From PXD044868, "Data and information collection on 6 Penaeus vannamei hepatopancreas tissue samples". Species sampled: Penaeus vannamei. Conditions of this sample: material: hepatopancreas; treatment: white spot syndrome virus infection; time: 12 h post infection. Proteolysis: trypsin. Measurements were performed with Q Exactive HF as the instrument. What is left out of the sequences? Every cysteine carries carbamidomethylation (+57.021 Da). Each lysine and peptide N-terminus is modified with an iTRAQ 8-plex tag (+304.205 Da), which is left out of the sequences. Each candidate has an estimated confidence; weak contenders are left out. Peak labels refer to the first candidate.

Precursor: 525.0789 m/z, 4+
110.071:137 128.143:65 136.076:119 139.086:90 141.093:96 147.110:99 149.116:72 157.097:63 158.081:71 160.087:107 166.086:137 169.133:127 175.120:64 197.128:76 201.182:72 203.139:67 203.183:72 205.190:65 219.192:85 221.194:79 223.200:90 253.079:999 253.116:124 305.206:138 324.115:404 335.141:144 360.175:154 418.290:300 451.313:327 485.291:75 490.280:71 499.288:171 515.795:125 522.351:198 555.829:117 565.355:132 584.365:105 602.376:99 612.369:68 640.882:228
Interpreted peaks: y1 = 451.31, b10++ = 640.88, y2 = 522.35, b7++ = 499.29, imm(H) = 110.07, b8++ = 555.83, b7-H2O++ = 490.28, b9++ = 612.37
Top hit: AVQVASHILGVPVAK, probability 0.90
PTMs: only the fixed ones
Precursor error: -3.2 ppm
Explained intensity: 23%
Backbone bonds with an ion: 6 of 14
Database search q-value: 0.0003
Protein: Xanthine dehydrogenase (C7M84_013571, A0A3R7NW33)
Protein positions: 995-1009
Order not fixed by the main ion series: A1-H7, V11-V13